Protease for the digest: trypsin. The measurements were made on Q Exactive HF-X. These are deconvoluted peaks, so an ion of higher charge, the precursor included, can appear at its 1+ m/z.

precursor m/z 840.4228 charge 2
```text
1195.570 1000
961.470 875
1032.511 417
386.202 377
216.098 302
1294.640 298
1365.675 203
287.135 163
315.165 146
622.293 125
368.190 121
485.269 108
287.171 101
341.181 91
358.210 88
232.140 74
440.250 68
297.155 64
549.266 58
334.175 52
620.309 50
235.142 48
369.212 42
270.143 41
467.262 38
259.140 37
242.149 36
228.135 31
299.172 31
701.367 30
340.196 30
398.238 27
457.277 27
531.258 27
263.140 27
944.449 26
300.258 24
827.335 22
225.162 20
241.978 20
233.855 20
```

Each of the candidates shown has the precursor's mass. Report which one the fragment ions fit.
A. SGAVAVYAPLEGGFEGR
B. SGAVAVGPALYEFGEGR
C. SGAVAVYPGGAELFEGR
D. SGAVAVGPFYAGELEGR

A

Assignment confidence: 0.99
Peak identities:
y2: 232.140
y6: 622.293
y9: 961.470
y10: 1032.511
y11: 1195.570
y12: 1294.640
y13: 1365.675
b3: 216.098
b4: 315.165
b5: 386.202
b6: 485.269
y9-17: 944.449
b4-18: 297.155
b5-18: 368.190
b6-18: 467.262
a4: 287.171
a5: 358.210
a6: 457.277
int(GAV): 228.135
int(VY-28): 235.142
int(AVA): 242.149
int(VY): 263.140
int(GAVA): 299.172
int(AVY): 334.175